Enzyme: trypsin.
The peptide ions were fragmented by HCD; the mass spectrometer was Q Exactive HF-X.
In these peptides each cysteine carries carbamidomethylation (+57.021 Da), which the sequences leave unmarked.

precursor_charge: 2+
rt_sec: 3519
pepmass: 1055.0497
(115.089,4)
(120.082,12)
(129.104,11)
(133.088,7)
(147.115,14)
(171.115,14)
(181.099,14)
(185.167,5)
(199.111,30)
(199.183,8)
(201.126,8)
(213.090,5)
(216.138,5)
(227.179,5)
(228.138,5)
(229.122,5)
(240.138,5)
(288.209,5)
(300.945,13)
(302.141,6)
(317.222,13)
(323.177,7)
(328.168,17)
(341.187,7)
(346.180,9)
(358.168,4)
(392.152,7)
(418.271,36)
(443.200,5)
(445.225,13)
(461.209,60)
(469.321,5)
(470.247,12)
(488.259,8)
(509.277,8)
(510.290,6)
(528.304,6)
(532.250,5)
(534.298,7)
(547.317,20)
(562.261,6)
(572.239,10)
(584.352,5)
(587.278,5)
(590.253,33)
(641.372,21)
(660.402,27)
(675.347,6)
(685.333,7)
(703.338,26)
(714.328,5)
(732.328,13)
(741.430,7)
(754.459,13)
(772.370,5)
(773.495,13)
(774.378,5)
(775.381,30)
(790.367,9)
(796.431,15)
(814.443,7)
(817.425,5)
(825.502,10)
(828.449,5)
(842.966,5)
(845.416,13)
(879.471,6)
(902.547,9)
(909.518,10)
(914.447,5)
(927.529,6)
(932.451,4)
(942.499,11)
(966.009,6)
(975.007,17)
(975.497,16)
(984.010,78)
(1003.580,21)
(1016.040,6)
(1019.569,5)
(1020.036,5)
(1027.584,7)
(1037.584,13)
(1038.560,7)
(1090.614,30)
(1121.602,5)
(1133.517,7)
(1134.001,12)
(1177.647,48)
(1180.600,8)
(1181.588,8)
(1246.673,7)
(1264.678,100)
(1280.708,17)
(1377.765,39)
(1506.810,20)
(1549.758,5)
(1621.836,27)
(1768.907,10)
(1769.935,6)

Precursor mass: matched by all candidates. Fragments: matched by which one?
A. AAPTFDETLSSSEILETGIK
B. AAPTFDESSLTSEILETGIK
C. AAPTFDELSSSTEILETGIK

(C)

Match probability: 99%
Peak assignments: a2 at 115.09, imm F at 120.08, y1-18 at 129.10, y1 at 147.12, internal-GI at 171.12, internal-PT-18 at 181.10, internal-PT at 199.11, internal-IL-28 at 199.18, internal-LS at 201.13, internal-IL at 227.18, b3 at 240.14, y3 at 317.22, b4-18 at 323.18, internal-PTF-18 at 328.17, b4 at 341.19, internal-PTF at 346.18, internal-DEL at 358.17, internal-FDE at 392.15, y4 at 418.27, internal-PTFD at 461.21, b5-18 at 470.25, b5 at 488.26, y5 at 547.32, internal-PTFDE at 590.25, y6 at 660.40, internal-PTFDEL at 703.34, b7 at 732.33, y7 at 773.50, a8 at 817.43, b8 at 845.42, b9 at 932.45, y18-18^2+ at 975.01, y18-17^2+ at 975.50, y18^2+ at 984.01, y9 at 1003.58, y10 at 1090.61, y11 at 1177.65, y12-18 at 1246.67, y12 at 1264.68, y13 at 1377.77, y14 at 1506.81, y15 at 1621.84, y16 at 1768.91